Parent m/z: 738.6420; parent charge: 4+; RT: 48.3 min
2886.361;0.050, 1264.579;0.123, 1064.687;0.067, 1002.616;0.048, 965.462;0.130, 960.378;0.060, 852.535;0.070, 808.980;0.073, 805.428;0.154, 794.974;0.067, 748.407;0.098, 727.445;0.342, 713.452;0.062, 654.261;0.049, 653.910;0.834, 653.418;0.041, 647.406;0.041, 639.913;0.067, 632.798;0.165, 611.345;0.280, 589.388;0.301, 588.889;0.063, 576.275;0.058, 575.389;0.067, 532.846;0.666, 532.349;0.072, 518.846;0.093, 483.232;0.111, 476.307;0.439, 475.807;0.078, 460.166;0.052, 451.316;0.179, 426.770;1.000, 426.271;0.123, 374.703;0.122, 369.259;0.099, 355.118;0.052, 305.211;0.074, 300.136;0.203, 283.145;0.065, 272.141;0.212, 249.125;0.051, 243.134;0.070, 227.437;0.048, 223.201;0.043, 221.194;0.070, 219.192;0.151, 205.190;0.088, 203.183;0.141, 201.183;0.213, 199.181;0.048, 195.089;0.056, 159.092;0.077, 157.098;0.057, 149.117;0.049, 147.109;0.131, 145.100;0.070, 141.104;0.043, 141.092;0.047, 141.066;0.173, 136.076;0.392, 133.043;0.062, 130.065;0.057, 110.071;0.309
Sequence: [iTRAQ8plex]-K[iTRAQ8plex]DVILQDDDVEC[Carbamidomethyl]TMTEK[iTRAQ8plex], probability 90%
Matched intensity: 32% | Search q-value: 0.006 | Protein: Protein kinase C eta type (PRKCH, A0A452EXK6) | Location: 388-404 | Observed mass: 2950.539 Da | Residues the ladder does not order: D7-E16
Matched peaks:
* 426.770 = b2++
* 532.846 = b4++
* 476.307 = b3++
* 589.388 = b5++
* 451.316 = y1
* 369.259 = b1++
* 305.211 = cleaved tag
* 852.535 = b2
* 1064.687 = b4
* 133.043 = immonium C(cam)
* 653.418 = b6++

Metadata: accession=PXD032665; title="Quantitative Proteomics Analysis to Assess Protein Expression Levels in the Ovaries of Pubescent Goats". Derived from Capra hircus. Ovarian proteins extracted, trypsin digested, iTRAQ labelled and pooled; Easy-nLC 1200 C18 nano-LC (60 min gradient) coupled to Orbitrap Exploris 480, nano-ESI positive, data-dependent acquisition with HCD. Sample details: strain: Anhui white goat; material: ovary; itraq mix: prepubertal and pubertal ovaries. For digestion, trypsin was used.